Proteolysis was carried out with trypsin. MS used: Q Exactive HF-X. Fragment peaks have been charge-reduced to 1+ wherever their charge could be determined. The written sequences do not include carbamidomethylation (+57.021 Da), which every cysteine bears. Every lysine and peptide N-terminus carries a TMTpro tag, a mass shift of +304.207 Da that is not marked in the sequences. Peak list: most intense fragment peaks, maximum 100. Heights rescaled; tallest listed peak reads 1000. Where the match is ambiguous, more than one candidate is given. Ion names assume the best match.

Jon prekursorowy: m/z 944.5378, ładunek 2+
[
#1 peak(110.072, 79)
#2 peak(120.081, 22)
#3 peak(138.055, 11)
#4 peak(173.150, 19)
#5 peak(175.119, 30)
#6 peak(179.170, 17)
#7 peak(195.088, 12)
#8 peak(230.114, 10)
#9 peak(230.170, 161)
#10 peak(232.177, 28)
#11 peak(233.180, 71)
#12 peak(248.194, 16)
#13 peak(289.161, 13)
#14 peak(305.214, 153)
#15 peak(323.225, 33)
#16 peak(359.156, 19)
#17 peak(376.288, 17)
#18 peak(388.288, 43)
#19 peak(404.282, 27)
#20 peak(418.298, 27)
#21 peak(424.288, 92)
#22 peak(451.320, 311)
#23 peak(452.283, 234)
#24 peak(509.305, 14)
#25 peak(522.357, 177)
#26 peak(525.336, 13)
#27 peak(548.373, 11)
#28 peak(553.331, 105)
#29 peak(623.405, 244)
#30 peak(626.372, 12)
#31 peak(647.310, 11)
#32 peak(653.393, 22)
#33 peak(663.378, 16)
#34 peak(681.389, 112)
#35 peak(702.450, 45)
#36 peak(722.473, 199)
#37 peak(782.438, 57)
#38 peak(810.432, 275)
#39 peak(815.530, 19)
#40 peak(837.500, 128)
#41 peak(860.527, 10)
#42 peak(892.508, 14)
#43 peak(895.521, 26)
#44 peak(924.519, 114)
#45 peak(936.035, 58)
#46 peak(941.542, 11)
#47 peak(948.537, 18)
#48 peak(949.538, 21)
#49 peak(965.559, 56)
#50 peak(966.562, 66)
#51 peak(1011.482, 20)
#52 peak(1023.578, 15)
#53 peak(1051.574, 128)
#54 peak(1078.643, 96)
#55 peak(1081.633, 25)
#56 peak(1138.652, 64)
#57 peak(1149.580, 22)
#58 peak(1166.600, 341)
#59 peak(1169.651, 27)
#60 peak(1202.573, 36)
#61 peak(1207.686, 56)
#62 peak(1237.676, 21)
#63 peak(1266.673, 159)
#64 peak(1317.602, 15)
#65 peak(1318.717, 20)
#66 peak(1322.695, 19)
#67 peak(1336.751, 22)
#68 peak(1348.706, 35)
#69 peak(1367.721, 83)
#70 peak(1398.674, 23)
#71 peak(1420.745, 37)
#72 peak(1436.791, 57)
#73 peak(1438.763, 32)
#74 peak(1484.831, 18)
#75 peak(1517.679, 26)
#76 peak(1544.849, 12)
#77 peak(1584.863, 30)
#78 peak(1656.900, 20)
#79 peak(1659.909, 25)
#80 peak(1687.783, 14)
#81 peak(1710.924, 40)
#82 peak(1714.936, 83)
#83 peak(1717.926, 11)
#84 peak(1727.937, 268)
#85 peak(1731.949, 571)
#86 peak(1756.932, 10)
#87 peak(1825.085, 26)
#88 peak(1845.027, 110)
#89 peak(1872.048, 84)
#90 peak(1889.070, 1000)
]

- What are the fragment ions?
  {"y1 +K": 451.320, "y2 +A": 522.357, "y3 +T": 623.405, "y4 +V": 722.473, "y5 +D": 837.500, "y6 +Q": 965.559, "y7 +L": 1078.643, "y8 +E": 1207.686, "y10 +TQ": 1436.791, "b1 +F": 452.283, "b2 +T": 553.331, "b3 +Q": 681.389, "b4 +E": 810.432, "b6 +LQ": 1051.574, "b7 +D": 1166.600, "y6-NH3": 948.537, "y9-NH3": 1318.717, "b3-H2O": 663.378, "b7-NH3": 1149.580, "b9-H2O": 1348.706, "a1": 424.288, "a2": 525.336, "a3": 653.393, "a4": 782.438, "a6": 1023.578, "internal-TQ": 230.114, "internal-TQE": 359.156, "imm F": 120.081, "cleaved tag": 305.214, "y6-NH3 M+1": 949.538, "y6 M+1": 966.562}

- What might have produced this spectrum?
  FTQELQDVTAK
Reliability: almost certain, 99%

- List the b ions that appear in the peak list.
  b1, b2, b3, b4, b6 and b7.

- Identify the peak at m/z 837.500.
  The peak at m/z 837.500 is assigned to y5, which represents the last 5 residues (DVTAK), charge 1+.

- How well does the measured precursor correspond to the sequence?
  The error is +0.6 ppm, given a calculated m/z of 944.5372.